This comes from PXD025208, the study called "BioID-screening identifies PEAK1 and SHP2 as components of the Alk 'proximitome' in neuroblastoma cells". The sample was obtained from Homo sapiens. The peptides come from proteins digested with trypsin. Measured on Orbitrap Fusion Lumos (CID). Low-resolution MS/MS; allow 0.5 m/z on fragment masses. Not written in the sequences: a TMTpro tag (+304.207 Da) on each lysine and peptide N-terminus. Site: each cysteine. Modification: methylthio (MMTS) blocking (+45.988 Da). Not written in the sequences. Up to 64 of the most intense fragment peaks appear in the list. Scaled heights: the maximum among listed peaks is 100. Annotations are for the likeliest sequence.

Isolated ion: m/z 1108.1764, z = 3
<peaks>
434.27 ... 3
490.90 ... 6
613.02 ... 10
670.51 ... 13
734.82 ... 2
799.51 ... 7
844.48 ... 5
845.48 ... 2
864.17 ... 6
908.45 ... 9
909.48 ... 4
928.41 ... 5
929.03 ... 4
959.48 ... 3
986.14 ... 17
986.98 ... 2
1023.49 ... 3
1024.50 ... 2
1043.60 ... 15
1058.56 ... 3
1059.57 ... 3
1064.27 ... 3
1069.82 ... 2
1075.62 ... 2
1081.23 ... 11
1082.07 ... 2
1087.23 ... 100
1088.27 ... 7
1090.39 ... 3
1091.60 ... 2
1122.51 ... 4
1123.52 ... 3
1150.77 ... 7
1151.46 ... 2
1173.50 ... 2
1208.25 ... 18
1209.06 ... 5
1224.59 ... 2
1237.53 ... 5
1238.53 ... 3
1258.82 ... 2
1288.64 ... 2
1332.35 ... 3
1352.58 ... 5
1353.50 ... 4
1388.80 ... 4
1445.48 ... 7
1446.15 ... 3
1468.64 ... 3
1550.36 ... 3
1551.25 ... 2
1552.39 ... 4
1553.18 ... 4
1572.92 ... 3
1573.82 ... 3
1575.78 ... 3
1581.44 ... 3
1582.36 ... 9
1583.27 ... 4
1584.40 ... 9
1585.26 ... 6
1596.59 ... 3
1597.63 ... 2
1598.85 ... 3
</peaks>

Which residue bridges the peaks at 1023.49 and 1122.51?
Gap 99.02: valine (V), residue mass 99.07.

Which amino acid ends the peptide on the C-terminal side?
Arginine [R].

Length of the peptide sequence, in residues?
It has 22 residues.

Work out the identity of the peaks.
y3 +MQR (434.27) | y7 (908.45) | y8 +D (1023.49) | y9 +V (1122.51) | y10 +D (1237.53) | y11 +D (1352.58) | y13 +ED (1596.59) | b5 (1224.59) | b5++ (613.02) | b6++ +D (670.51) | b7 +E (1468.64) | b11++ (986.14) | b12++ +D (1043.60) | b15++ +DVD (1208.25) | b18++ +TM[Oxidation]L (1388.80) | y7 M+1 (909.48) | y8 M+1 (1024.50) | y9 M+1 (1123.52) | y10 M+1 (1238.53) | y11 M+1 (1353.50)

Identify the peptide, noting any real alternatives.
QKDEDDEEEEDDDVDTM[Oxidation]LIMQR (probable, 90%) or QKDEDDEEEEDDDVDTMLIM[Oxidation]QR (unlikely, 5%)
The peaks do not settle the modification site.